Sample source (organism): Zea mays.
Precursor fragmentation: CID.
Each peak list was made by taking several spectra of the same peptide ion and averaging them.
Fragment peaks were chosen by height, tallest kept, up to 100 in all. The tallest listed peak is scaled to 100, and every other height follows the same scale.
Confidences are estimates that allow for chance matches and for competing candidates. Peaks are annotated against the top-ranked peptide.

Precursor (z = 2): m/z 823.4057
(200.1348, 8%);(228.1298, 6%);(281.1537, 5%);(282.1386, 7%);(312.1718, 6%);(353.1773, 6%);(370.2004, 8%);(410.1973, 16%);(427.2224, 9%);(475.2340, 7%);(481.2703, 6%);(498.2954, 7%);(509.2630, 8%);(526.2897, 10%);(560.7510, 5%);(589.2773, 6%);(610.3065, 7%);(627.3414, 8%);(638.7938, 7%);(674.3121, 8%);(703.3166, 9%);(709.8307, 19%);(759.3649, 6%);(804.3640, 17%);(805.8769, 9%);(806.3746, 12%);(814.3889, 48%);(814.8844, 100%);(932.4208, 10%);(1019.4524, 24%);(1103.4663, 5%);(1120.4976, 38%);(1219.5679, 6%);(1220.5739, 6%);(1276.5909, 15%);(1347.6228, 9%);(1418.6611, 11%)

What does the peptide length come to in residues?
15 residues.

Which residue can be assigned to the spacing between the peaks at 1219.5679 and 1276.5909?
Spacing 57.0230 -> glycine (G), residue mass 57.0215.

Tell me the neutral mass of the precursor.
Evaluating 2 × (m/z − 1.00728) gives 1644.797 Da.

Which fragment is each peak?
312.1718: y2
475.2340: y3
589.2773: y4
703.3166: y5
804.3640: y6
932.4208: y7
1019.4524: y8
1120.4976: y9
560.7510: y9++
1219.5679: y10
1276.5909: y11
638.7938: y11++
1347.6228: y12
674.3121: y12++
1418.6611: y13
709.8307: y13++
759.3649: y14++
228.1298: b2
370.2004: b4
427.2224: b5
526.2897: b6
627.3414: b7
1103.4663: y9-NH3
281.1537: b3-H2O
282.1386: b3-NH3
353.1773: b4-NH3
410.1973: b5-NH3
509.2630: b6-NH3
200.1348: a2
498.2954: a6
814.3889: parent-H2O++
814.8844: parent-NH3++
1220.5739: y10 M+1

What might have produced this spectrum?
QVAAGVTSQTNNYHR - 0.99

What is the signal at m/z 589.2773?
The annotation at m/z 589.2773 is y4, which stands for the last 4 residues (NYHR), charge 1+.